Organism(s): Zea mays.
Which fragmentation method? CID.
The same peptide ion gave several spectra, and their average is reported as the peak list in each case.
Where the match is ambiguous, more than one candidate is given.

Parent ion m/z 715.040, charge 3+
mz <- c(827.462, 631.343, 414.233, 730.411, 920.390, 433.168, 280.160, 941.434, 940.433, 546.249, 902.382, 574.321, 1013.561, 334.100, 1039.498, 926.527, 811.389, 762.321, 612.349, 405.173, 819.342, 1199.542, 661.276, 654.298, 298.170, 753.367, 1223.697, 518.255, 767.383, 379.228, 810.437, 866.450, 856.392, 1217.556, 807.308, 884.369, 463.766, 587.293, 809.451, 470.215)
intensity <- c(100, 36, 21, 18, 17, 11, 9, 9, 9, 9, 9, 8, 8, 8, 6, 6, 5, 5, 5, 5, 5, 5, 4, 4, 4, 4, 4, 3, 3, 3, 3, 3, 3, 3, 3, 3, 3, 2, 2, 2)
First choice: GM(+15.99)EVIDTGTPLSVPVGGATLGR
Certainty: 99%
Modifications: oxidation on M2
Protein: ATP synthase subunit beta, chloroplastic (atpB, P00827)
Position in protein: 88-109
Species: Zea mays
Ions assigned: 574.321 = y6, 631.343 = y7, 730.411 = y8, 827.462 = y9, 414.233 = y9²⁺, 926.527 = y10, 463.766 = y10²⁺, 1013.561 = y11, 1223.697 = y13, 612.349 = y13²⁺, 334.100 = b3, 433.168 = b4, 546.249 = b5, 661.276 = b6, 762.321 = b7, 819.342 = b8, 920.390 = b9, 1217.556 = b12, 809.451 = y9-H2O, 810.437 = y9-NH3, 856.392 = b9-CH4SO, 902.382 = b9-H2O, 1199.542 = b12-H2O, 405.173 = a4, 518.255 = a5, 280.160 = int(PLS-H2O), 298.170 = int(PLS)